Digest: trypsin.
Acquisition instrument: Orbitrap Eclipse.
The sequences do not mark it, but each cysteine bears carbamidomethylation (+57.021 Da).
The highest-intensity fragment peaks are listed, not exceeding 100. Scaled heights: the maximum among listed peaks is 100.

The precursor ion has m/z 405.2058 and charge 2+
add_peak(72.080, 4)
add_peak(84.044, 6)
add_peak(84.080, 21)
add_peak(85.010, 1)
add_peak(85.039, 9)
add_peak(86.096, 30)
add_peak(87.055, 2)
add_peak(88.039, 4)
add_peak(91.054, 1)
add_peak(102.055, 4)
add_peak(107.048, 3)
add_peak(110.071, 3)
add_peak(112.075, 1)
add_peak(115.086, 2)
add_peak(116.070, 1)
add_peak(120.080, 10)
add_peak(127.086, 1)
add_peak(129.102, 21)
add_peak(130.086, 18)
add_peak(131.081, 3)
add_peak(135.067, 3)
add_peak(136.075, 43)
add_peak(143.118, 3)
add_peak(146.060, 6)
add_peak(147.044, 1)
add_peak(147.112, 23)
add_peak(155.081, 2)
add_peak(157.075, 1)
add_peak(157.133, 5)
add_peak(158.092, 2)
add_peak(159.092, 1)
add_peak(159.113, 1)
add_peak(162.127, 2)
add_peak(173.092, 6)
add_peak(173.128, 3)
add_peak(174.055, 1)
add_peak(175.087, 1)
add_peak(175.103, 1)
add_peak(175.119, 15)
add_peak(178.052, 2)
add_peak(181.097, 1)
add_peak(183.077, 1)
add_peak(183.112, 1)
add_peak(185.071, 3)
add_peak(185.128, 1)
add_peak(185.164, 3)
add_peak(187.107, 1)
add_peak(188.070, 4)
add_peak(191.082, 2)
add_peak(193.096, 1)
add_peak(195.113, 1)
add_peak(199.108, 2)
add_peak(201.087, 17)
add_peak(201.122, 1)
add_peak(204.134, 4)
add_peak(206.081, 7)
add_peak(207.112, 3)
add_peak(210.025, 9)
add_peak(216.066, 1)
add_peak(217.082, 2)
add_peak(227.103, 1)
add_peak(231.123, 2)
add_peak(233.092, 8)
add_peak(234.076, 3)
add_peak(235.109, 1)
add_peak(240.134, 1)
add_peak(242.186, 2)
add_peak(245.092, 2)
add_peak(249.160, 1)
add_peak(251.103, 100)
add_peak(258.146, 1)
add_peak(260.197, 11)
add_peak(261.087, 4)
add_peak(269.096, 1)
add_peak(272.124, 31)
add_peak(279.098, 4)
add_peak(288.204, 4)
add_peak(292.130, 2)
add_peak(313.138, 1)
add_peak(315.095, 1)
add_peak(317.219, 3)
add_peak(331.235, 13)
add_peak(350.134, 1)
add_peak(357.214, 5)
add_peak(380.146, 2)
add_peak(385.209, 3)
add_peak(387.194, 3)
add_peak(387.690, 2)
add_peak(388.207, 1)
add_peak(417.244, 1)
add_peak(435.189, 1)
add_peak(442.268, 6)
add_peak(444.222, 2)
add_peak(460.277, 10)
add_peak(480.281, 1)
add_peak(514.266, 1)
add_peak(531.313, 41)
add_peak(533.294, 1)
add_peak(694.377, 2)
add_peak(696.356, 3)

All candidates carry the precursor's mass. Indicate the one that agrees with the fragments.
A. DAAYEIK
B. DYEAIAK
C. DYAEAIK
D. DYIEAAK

C fits best.

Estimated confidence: 99%
Peak identities:
147.11 → y1
260.20 → y2
331.24 → y3
460.28 → y4
531.31 → y5
694.38 → y6
279.10 → b2
350.13 → b3
129.10 → y1-H2O
130.09 → y1-NH3
242.19 → y2-H2O
442.27 → y4-H2O
261.09 → b2-H2O
88.04 → a1
251.10 → a2
157.13 → int. AI-CO
173.09 → int. AE-CO
183.08 → int. AE-H2O
185.13 → int. AI
201.09 → int. AE
207.11 → int. YA-CO
235.11 → int. YA
272.12 → int. AEA
385.21 → int. AEAI
435.19 → int. YAEA
84.04 → imm(E-H2O)
84.08 → imm(K-NH3)
86.10 → imm(L/I)
102.06 → imm(E)
136.08 → imm(Y)